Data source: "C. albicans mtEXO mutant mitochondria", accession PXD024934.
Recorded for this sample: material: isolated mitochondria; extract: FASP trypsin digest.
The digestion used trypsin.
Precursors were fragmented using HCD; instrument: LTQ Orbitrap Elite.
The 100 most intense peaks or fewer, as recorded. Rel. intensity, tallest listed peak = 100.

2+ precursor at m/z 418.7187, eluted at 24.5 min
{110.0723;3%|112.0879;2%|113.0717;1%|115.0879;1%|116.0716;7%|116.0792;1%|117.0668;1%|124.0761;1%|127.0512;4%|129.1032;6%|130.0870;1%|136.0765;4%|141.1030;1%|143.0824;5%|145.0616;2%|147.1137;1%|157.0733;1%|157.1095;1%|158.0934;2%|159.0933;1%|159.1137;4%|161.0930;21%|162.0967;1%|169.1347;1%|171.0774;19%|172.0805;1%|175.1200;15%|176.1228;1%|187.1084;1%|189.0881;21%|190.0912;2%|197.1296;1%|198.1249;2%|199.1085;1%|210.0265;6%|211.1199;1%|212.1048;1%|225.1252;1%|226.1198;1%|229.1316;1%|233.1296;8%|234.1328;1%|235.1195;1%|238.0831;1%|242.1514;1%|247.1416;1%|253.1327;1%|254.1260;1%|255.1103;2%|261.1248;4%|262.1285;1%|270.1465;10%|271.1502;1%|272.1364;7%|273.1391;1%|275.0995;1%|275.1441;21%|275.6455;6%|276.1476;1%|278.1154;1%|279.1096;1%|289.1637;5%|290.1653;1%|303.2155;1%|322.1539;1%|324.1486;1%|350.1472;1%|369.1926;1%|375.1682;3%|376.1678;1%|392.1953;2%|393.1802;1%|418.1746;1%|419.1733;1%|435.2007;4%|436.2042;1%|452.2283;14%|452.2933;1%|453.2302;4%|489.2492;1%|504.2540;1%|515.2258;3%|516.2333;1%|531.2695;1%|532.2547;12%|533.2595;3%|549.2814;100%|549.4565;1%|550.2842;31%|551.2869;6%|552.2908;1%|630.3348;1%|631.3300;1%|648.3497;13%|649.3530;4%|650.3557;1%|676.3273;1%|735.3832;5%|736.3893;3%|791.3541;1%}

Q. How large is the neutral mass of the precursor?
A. In daltons, 835.423, from (m/z − 1.00728) × 2.

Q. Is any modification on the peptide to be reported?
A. No, none.

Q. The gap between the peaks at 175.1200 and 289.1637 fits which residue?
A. The two peaks differ by 114.0437; this matches asparagine (N), residue mass 114.0429.

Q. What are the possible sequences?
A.
  TSVPYNR (confidence 99%)

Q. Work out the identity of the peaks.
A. 175.1200 is y1; 289.1637 is y2; 452.2283 is y3; 549.2814 is y4; 275.1441 is y4(2+); 648.3497 is y5; 735.3832 is y6; 189.0881 is b2; 157.1095 is y1-H2O; 158.0934 is y1-NH3; 272.1364 is y2-NH3; 435.2007 is y3-NH3; 531.2695 is y4-H2O; 532.2547 is y4-NH3; 631.3300 is y5-NH3; 171.0774 is b2-H2O; 270.1465 is b3-H2O; 161.0930 is a2; 159.1137 is int. SV-CO; 169.1347 is int. VP-CO; 187.1084 is int. SV; 197.1296 is int. VP; 233.1296 is int. PY-CO; 261.1248 is int. PY; 278.1154 is int. YN; 375.1682 is int. PYN; 112.0879 is imm. R-NH3; 136.0765 is imm. Y; 162.0967 is a2 M+1; 172.0805 is b2-H2O M+1; 176.1228 is y1 M+1; 190.0912 is b2 M+1; 234.1328 is int. PY-CO M+1; 262.1285 is int. PY M+1; 271.1502 is b3-H2O M+1; 273.1391 is y2-NH3 M+1; 275.6455 is y4(2+) M+1; 276.1476 is y4(2+) M+2; 290.1653 is y2 M+1; 376.1678 is int. PYN M+1; 436.2042 is y3-NH3 M+1; 453.2302 is y3 M+1; 533.2595 is y4-NH3 M+1; 550.2842 is y4 M+1; 551.2869 is y4 M+2; 552.2908 is y4 M+3; 649.3530 is y5 M+1; 650.3557 is y5 M+2; 736.3893 is y6 M+1

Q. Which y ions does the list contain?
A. y1, y2, y3, y4, y5 and y6.

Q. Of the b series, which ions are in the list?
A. b2.

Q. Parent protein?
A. Small ribosomal subunit protein uS8m (CAALFM_C202270CA, Q5ALN2), residues 24 to 30.

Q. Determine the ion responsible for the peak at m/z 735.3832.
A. The ion y6 gives the peak at m/z 735.3832; it corresponds to the last 6 residues (SVPYNR), charge 1+.